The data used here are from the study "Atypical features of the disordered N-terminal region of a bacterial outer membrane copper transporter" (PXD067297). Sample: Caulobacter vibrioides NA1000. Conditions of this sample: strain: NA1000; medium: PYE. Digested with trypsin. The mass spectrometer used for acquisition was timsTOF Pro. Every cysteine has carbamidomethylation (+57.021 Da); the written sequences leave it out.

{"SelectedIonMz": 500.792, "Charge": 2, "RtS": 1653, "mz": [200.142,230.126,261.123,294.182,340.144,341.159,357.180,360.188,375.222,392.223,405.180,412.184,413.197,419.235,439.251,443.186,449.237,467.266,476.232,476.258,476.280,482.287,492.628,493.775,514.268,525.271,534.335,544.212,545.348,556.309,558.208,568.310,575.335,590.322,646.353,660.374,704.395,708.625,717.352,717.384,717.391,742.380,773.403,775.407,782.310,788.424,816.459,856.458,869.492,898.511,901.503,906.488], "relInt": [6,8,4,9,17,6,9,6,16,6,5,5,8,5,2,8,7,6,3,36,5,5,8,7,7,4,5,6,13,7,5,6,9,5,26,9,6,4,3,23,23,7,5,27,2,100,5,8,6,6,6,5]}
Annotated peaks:
y8 788.424
y7 717.391
y5 545.348
internal-IAGD 357.180
y6 660.374
y9 901.503
Peptide: VIAGDVASLR
Estimated confidence: very high
Molecular formula: C43H77N13O14; Calculated mass: 999.5713 Da; Matched intensity: 30%; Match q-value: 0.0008; Organism: Caulobacter vibrioides